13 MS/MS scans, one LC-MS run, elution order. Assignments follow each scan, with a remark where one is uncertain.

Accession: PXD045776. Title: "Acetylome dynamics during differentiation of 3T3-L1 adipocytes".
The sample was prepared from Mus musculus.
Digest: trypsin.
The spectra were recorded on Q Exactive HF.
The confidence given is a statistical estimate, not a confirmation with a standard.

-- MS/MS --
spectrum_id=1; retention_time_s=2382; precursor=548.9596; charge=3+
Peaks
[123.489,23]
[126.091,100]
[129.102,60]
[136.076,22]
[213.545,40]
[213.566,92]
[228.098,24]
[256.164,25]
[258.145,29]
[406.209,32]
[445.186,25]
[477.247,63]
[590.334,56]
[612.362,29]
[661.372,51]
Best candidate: KLEK(ac)AENEALAMQK
Match probability: 75%
Other candidates: K(ac)LEKAENEALAMQK [10%]
These differ only in where the modification sits.
Neutral mass: 1643.857 Da
Peaks accounted for for the first candidate: [(126.091, "K(ac)-NH3 immonium"), (477.247, "y4"), (129.102, "y1-H2O"), (590.334, "y5"), (661.372, "y6"), (406.209, "y3"), (258.145, "y2-NH3"), (612.362, "b5"), (256.164, "internal ALA")]

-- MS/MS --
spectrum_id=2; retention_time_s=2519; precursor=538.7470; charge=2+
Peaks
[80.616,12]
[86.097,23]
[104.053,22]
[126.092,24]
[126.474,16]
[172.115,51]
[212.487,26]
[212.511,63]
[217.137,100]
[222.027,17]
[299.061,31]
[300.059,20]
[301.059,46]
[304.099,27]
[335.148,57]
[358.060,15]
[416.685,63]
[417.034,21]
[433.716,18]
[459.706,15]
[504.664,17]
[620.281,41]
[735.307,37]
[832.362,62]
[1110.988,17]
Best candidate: MLPDK(ac)DC(cam)R
Match probability: 99%
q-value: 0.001 | Neutral mass: 1075.479 Da
Peaks accounted for: [(217.137, "a2"), (416.685, "y6^2"), (832.362, "y6"), (335.148, "y2"), (620.281, "y4"), (735.307, "y5"), (126.092, "K(ac)-NH3 immonium"), (86.097, "L/I immonium"), (104.053, "M immonium")]

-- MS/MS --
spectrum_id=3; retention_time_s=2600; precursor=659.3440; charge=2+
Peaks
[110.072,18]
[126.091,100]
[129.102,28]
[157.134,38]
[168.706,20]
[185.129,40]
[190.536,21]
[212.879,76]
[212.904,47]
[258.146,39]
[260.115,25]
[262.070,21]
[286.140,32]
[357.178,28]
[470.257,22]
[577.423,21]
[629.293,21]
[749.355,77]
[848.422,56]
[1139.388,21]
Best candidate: LADK(ac)VNSSWQK
Match probability: 90%
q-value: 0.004 | Neutral mass: 1316.673 Da
Peaks accounted for: [(126.091, "K(ac)-NH3 immonium"), (749.355, "y6"), (848.422, "y7"), (185.129, "b2"), (258.146, "y2-NH3"), (157.134, "a2"), (357.178, "internal ADK(ac)"), (129.102, "y1-H2O"), (470.257, "b4")]

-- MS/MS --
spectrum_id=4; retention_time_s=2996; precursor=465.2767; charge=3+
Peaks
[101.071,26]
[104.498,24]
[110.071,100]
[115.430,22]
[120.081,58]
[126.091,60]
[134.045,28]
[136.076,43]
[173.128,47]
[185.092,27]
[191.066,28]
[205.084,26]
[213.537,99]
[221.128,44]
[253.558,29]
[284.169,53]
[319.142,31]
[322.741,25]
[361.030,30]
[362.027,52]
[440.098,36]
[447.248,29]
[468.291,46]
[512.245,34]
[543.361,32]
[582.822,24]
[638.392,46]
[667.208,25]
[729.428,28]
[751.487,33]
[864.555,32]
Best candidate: QTATQLLK(ac)LAHK
Match probability: 90%
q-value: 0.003 | Neutral mass: 1392.808 Da
Peaks accounted for: [(110.071, "H immonium"), (126.091, "K(ac)-NH3 immonium"), (284.169, "y2"), (638.392, "y5"), (468.291, "y4"), (512.245, "b5-H2O"), (751.487, "y6"), (864.555, "y7"), (101.071, "a1")]

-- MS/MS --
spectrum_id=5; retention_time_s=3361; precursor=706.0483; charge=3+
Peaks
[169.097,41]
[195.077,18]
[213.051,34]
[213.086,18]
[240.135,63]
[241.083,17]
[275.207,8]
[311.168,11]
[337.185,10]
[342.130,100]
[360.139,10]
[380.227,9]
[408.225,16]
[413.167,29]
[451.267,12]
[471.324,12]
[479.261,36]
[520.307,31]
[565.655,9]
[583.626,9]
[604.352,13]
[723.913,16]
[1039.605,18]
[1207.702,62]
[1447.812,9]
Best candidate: (ac)-SETAPAAPAAPAPAEK(ac)TPVKK
Match probability: 90%
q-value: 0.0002 | Neutral mass: 2115.123 Da
Peaks accounted for: [(342.130, "b3-H2O"), (240.135, "internal APA"), (1207.702, "y11"), (169.097, "internal AP"), (479.261, "internal PAAPAA"), (520.307, "y9^2"), (413.167, "b4-H2O"), (1039.605, "y9"), (241.083, "b2-H2O"), (723.913, "y14^2"), (408.225, "internal PAAPA"), (604.352, "y11^2"), (471.324, "y4"), (311.168, "internal APAA"), (337.185, "internal PAAP"), (360.139, "b3"), (275.207, "y2")]

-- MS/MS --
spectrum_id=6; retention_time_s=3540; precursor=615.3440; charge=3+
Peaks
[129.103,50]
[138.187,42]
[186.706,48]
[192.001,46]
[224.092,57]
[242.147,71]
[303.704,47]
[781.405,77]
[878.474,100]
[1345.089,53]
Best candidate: IQKPTLDK(ac)PSAETFVK
Match probability: 50%
Other candidates: IQK(ac)PTLDKPSAETFVK [10%]; another sequence or form [40%]
These differ only in where the modification sits.
Neutral mass: 1843.010 Da
Peaks accounted for for the first candidate: [(878.474, "y8"), (781.405, "y7"), (242.147, "b2"), (129.103, "y1-H2O")]

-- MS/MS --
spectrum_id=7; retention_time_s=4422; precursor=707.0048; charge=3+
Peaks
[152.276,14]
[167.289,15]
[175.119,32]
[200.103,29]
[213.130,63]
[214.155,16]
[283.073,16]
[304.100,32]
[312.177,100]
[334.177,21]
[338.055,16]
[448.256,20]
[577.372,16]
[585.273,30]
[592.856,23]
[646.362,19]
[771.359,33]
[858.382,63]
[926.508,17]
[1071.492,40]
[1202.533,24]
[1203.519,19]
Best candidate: GDVYK(ac)AQIMNVSWSADHR
Match probability: 85%
Other candidates: another sequence or form [15%]
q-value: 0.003 | Neutral mass: 2117.993 Da
Peaks accounted for: [(312.177, "y2"), (858.382, "y7"), (1071.492, "y9"), (771.359, "y6"), (175.119, "y1"), (585.273, "y5"), (200.103, "internal AQ"), (1202.533, "y10"), (334.177, "internal YK(ac)")]

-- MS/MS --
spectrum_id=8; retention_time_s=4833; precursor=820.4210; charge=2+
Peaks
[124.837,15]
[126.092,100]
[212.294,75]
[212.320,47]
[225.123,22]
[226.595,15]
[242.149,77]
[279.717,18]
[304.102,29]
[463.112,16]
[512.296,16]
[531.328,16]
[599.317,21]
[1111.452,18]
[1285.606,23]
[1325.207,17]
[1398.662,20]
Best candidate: AK(ac)LDNNTELSFFAK
Match probability: 90%
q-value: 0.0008 | Neutral mass: 1638.827 Da
Peaks accounted for: [(126.092, "K(ac)-NH3 immonium"), (242.149, "b2"), (1285.606, "y11"), (225.123, "b2-NH3"), (599.317, "y5"), (1398.662, "y12")]

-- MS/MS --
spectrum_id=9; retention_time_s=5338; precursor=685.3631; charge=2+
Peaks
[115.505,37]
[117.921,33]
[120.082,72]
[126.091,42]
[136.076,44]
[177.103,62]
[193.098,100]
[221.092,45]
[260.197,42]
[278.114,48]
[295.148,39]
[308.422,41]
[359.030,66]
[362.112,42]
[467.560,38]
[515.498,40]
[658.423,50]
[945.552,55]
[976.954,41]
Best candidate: GYGFGMVK(ac)IDLK
Match probability: 90%
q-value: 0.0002 | Neutral mass: 1368.712 Da
Peaks accounted for: [(193.098, "a2"), (120.082, "F immonium"), (945.552, "y8"), (658.423, "y5"), (278.114, "b3"), (221.092, "b2"), (136.076, "Y immonium"), (126.091, "K(ac)-NH3 immonium"), (260.197, "y2")]

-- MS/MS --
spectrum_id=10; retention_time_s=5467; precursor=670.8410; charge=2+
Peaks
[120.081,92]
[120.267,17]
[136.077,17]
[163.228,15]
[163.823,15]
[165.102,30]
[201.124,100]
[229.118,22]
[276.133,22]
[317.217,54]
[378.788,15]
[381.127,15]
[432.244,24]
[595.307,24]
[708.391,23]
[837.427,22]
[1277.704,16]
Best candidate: DIFQEIYDK(ac)K
Match probability: 90%
Other candidates: DIFQEIYDKK(ac) [5%]
These differ only in where the modification sits.
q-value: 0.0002 | Neutral mass: 1339.667 Da
Peaks accounted for for the first candidate: [(201.124, "a2"), (120.081, "F immonium"), (317.217, "y2"), (595.307, "y4"), (432.244, "y3"), (708.391, "y5"), (229.118, "b2"), (276.133, "internal FQ"), (837.427, "y6"), (136.077, "Y immonium")]

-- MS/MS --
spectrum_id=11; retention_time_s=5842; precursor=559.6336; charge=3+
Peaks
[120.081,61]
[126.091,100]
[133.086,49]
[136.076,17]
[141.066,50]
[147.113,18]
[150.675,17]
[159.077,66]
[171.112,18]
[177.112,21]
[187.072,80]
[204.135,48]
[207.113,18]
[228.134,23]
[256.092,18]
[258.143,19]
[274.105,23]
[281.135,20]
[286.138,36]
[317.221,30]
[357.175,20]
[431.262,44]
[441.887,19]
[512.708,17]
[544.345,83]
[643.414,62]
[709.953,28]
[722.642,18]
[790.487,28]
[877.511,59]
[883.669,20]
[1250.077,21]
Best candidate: GEVASDAK(ac)SFVLNLGK
Match probability: 99%
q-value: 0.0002 | Neutral mass: 1675.879 Da
Peaks accounted for: [(126.091, "K(ac)-NH3 immonium"), (544.345, "y5"), (187.072, "b2"), (159.077, "a2"), (643.414, "y6"), (120.081, "F immonium"), (877.511, "y8"), (204.135, "y2"), (431.262, "y4"), (286.138, "b3"), (317.221, "y3"), (790.487, "y7"), (228.134, "internal LN"), (274.105, "internal ASD"), (357.175, "b4"), (258.143, "a3"), (256.092, "internal ASD-H2O"), (147.113, "y1"), (171.112, "internal VA")]

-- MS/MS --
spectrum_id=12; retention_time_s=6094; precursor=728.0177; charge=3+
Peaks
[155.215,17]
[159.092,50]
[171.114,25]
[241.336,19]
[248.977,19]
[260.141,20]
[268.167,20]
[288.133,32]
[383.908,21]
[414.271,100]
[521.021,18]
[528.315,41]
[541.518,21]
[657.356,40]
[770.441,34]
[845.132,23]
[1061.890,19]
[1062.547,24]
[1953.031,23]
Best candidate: GITWGEDTLM(ox)EYLENPK(ac)K
Match probability: 85%
Other candidates: another sequence or form [15%]
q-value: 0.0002 | Neutral mass: 2181.031 Da
Peaks accounted for: [(414.271, "y3"), (159.092, "W immonium"), (528.315, "y4"), (657.356, "y5"), (770.441, "y6"), (288.133, "internal TW"), (171.114, "b2"), (1062.547, "y8"), (260.141, "internal TW-CO"), (268.167, "internal PK(ac)")]

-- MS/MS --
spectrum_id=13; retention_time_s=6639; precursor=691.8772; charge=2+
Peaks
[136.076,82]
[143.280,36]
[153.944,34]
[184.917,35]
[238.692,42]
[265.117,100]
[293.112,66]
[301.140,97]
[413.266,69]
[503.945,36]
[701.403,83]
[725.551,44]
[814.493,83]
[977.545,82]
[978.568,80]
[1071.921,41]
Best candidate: EYIYLVIQWR
Match probability: 90%
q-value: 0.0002 | Neutral mass: 1381.740 Da
Peaks accounted for: [(265.117, "a2"), (701.403, "y5"), (814.493, "y6"), (136.076, "Y immonium"), (977.545, "y7"), (293.112, "b2")]